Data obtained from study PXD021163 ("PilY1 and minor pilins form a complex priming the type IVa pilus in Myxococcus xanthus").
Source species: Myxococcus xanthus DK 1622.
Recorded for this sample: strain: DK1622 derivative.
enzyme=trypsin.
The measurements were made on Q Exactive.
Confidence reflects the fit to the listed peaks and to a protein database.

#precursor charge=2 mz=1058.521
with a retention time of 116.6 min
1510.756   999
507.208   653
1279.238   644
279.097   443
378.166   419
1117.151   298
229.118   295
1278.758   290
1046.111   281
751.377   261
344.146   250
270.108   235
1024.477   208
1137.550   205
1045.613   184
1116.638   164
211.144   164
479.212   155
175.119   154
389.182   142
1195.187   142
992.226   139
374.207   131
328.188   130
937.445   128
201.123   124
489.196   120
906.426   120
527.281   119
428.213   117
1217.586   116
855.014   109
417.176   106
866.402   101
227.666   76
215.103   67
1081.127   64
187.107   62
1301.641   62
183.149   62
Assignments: 183.15 is PL-CO internal | 187.11 is DV-CO internal | 201.12 is LS internal | 211.14 is PL internal | 215.10 is DV internal | 229.12 is VE internal | 279.10 is b2 | 328.19 is VEV internal | 344.15 is DVE internal | 374.21 is PLY internal | 378.17 is b3 | 479.21 is a4 | 489.20 is b4-H2O | 507.21 is b4 | 751.38 is y6 | 866.40 is y7 | 937.45 is y8 | 1024.48 is y9 | 1137.55 is y10 | 1510.76 is y13
Peptide candidates: {"YDVEVPLYLSADWGDVFK": "near certain"}
Backbone bonds with an ion: 9 of 17
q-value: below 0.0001
Observed mass: 2115.027 Da